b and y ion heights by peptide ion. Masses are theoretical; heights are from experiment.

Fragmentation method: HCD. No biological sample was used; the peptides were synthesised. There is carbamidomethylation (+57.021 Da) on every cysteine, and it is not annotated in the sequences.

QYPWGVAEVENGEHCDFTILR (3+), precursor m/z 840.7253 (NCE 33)
<175.119, 38> [y(1)+] <288.203, 19> [y(2)+]
<292.129, 27> [b(2)+] <389.182, 14> [b(3)+]
<401.287, 11> [y(3)+] <502.335, 14> [y(4)+]
<531.263, 27> [y(8)++] <624.296, 9> [y(10)++]
<649.403, 58> [y(5)+] <681.317, 32> [y(11)++]
<745.838, 25> [y(12)++] <764.430, 26> [y(6)+]
<795.372, 41> [y(13)++] <859.894, 28> [y(14)++]
<895.412, 94> [y(15)++] <924.461, 59> [y(7)+]
<944.947, 25> [y(16)++] <973.457, 100> [y(17)++]
<1061.520, 66> [y(8)+] <1066.497, 41> [y(18)++]
<1115.023, 69> [y(19)++] <1173.528, 1> [b(20)++]
<1190.562, 14> [y(9)+] <1247.584, 43> [y(10)+]
<1361.627, 51> [y(11)+] <1490.669, 58> [y(12)+]
<1589.738, 28> [y(13)+] <1718.780, 15> [y(14)+]
<1789.817, 18> [y(15)+] <1888.886, 3> [y(16)+]
<1945.907, 8> [y(17)+]

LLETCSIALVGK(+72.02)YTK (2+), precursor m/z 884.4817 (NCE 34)
<147.113, 20> [y(1)+] <227.175, 79> [b(2)+]
<248.160, 22> [y(2)+] <356.218, 14> [b(3)+]
<411.224, 45> [y(3)+] <457.266, 6> [b(4)+]
<611.340, 22> [y(4)+] <668.361, 100> [y(5)+]
<767.430, 62> [y(6)+] <880.514, 58> [y(7)+]
<951.551, 96> [y(8)+] <1064.635, 28> [y(9)+]
<1151.667, 48> [y(10)+]

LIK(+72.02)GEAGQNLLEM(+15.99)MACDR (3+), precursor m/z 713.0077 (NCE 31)
<175.119, 100> [y(1)+] <227.175, 19> [b(2)+]
<290.146, 31> [y(2)+] <326.631, 1> [y(5)++]
<342.700, 10> [b(6)++] <371.211, 21> [b(7)++]
<427.292, 21> [b(3)+] <435.240, 8> [b(8)++]
<492.261, 33> [b(9)++] <548.803, 23> [b(10)++]
<605.346, 12> [b(11)++] <613.356, 24> [b(5)+]
<652.254, 1> [y(5)+] <684.393, 30> [b(6)+]
<741.414, 11> [b(7)+] <743.385, 7> [b(13)++]
<855.866, 3> [y(15)++] <869.473, 26> [b(8)+]
<955.924, 4> [y(16)++] <983.516, 26> [b(9)+]
<1096.600, 12> [b(10)+] <1338.726, 3> [b(12)+]

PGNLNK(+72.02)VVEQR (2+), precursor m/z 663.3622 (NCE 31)
<155.081, 36> [b(2)+] <175.119, 54> [y(1)+]
<269.124, 100> [b(3)+] <303.178, 58> [y(2)+]
<382.208, 28> [b(4)+] <432.220, 46> [y(3)+]
<472.762, 2> [y(7)++] <496.251, 36> [b(5)+]
<531.289, 65> [y(4)+] <576.306, 1> [b(10)++]
<630.357, 68> [y(5)+] <696.367, 19> [b(6)+]
<795.436, 14> [b(7)+] <830.473, 40> [y(6)+]
<894.504, 8> [b(8)+] <944.516, 81> [y(7)+]
<1023.547, 4> [b(9)+] <1057.600, 18> [y(8)+]
<1151.605, 1> [b(10)+] <1171.643, 17> [y(9)+]
<1228.664, 29> [y(10)+]

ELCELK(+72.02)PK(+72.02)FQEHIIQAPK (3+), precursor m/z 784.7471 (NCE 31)
<147.113, 20> [y(1)+] <243.134, 23> [b(2)+]
<244.166, 41> [y(2)+] <315.203, 23> [y(3)+]
<403.165, 2> [b(3)+] <443.261, 20> [y(4)+]
<532.298, 4> [y(9)++] <556.345, 9> [y(5)+]
<605.833, 3> [y(10)++] <669.429, 5> [y(6)+]
<705.891, 15> [y(11)++] <709.355, 2> [b(10)++]
<754.417, 100> [y(12)++] <773.877, 1> [b(11)++]
<806.488, 7> [y(7)+] <845.407, 1> [b(6)+]
<854.475, 32> [y(13)++] <911.017, 1> [y(14)++]
<935.531, 4> [y(8)+] <975.538, 21> [y(15)++]
<1063.589, 9> [y(9)+] <1112.096, 1> [y(17)++]
<1142.576, 1> [b(8)+] <1210.658, 16> [y(10)+]
<1410.774, 1> [y(11)+] <1507.827, 22> [y(12)+]
<1909.973, 1> [b(14)+]

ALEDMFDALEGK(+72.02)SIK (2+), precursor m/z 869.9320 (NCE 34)
<147.113, 67> [y(1)+] <185.128, 100> [b(2)+]
<314.171, 20> [b(3)+] <347.229, 38> [y(3)+]
<429.198, 37> [b(4)+] <604.366, 57> [y(5)+]
<733.409, 50> [y(6)+] <846.493, 20> [y(7)+]
<917.530, 31> [y(8)+] <1032.557, 46> [y(9)+]
<1179.626, 50> [y(10)+] <1310.666, 20> [y(11)+]

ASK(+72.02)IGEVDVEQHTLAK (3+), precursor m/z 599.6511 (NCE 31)
<147.113, 100> [y(1)+] <159.076, 34> [b(2)+]
<218.150, 27> [y(2)+] <285.174, 6> [y(5)++]
<331.234, 8> [y(3)+] <359.193, 66> [b(3)+]
<413.725, 8> [y(7)++] <432.282, 10> [y(4)+]
<463.259, 17> [y(8)++] <472.277, 7> [b(4)+]
<486.256, 11> [b(9)++] <520.772, 28> [y(9)++]
<569.341, 15> [y(5)+] <570.306, 32> [y(10)++]
<634.828, 9> [y(11)++] <658.341, 4> [b(6)+]
<663.338, 74> [y(12)++] <697.399, 25> [y(6)+]
<719.880, 47> [y(13)++] <819.938, 4> [y(14)++]
<825.920, 4> [b(15)++] <826.442, 46> [y(7)+]
<863.455, 2> [y(15)++] <872.436, 5> [b(8)+]
<925.510, 29> [y(8)+] <1040.537, 28> [y(9)+]
<1139.605, 21> [y(10)+] <1325.670, 9> [y(12)+]
<1438.754, 2> [y(13)+]

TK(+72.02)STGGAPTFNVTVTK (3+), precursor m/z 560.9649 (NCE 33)
<147.113, 54> [y(1)+] <248.160, 51> [y(2)+]
<302.171, 71> [b(2)+] <347.229, 24> [y(3)+]
<389.203, 5> [b(3)+] <448.277, 51> [y(4)+]
<455.256, 62> [y(8)++] <503.782, 96> [y(9)++]
<547.345, 28> [y(5)+] <604.294, 49> [b(6)+]
<661.388, 63> [y(6)+] <675.331, 10> [b(7)+]
<808.456, 97> [y(7)+] <909.504, 100> [y(8)+]
<1006.557, 45> [y(9)+]

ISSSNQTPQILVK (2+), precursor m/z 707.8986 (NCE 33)
<147.113, 44> [y(1)+] <201.123, 19> [b(2)+]
<246.181, 16> [y(2)+] <359.265, 25> [y(3)+]
<472.349, 11> [y(4)+] <489.230, 5> [b(5)+]
<600.408, 4> [y(5)+] <617.289, 3> [b(6)+]
<697.461, 100> [y(6)+] <798.508, 47> [y(7)+]
<926.567, 16> [y(8)+] <943.448, 4> [b(9)+]
<1040.610, 18> [y(9)+] <1127.642, 17> [y(10)+]
<1214.674, 20> [y(11)+] <1301.706, 14> [y(12)+]

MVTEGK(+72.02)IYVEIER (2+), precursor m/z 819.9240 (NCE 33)
<175.119, 100> [y(1)+] <231.116, 18> [b(2)+]
<332.164, 16> [b(3)+] <416.218, 9> [b(7)++]
<417.246, 13> [y(3)+] <645.357, 17> [y(5)+]
<668.347, 8> [b(11)++] <808.420, 54> [y(6)+]
<921.504, 46> [y(7)+] <1121.620, 13> [y(8)+]
<1178.642, 44> [y(9)+] <1307.684, 14> [y(10)+]
<1408.732, 35> [y(11)+]

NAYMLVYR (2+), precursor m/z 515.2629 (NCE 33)
<175.119, 27> [y(1)+] <186.087, 33> [b(2)+]
<275.671, 1> [y(4)++] <338.182, 14> [y(2)+]
<349.151, 26> [b(3)+] <437.251, 24> [y(3)+]
<480.191, 1> [b(4)+] <550.335, 55> [y(4)+]
<681.375, 87> [y(5)+] <844.439, 100> [y(6)+]
<855.407, 2> [b(7)+] <915.476, 9> [y(7)+]

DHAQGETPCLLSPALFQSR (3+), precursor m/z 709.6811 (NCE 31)
<175.119, 14> [y(1)+] <253.093, 10> [b(2)+]
<324.130, 12> [b(3)+] <390.210, 11> [y(3)+]
<409.730, 25> [y(7)++] <418.680, 5> [b(8)++]
<452.189, 11> [b(4)+] <453.246, 11> [y(8)++]
<498.696, 5> [b(9)++] <509.210, 4> [b(5)+]
<509.788, 1> [y(9)++] <537.278, 14> [y(4)+]
<555.238, 7> [b(10)++] <566.330, 2> [y(10)++]
<611.780, 1> [b(11)++] <638.253, 24> [b(6)+]
<650.362, 23> [y(5)+] <703.822, 1> [b(13)++]
<721.399, 22> [y(6)+] <739.301, 51> [b(7)+]
<818.452, 100> [y(7)+] <836.353, 1> [b(8)+]
<905.484, 64> [y(8)+] <996.384, 34> [b(9)+]
<1018.568, 35> [y(9)+] <1109.468, 11> [b(10)+]
<1131.652, 7> [y(10)+] <1222.552, 1> [b(11)+]
<1291.683, 1> [y(11)+]

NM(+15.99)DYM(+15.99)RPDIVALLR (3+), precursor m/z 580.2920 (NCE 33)
<175.119, 58> [y(1)+] <262.086, 34> [b(2)+]
<286.200, 5> [y(5)++] <288.203, 10> [y(2)+]
<377.113, 6> [b(3)+] <401.287, 28> [y(3)+]
<448.782, 6> [y(8)++] <472.324, 100> [y(4)+]
<526.832, 42> [y(9)++] <571.393, 56> [y(5)+]
<600.350, 46> [y(10)++] <681.882, 99> [y(11)++]
<684.477, 43> [y(6)+] <739.395, 97> [y(12)++]
<799.504, 8> [y(7)+] <812.913, 4> [y(13)++]
<896.556, 47> [y(8)+]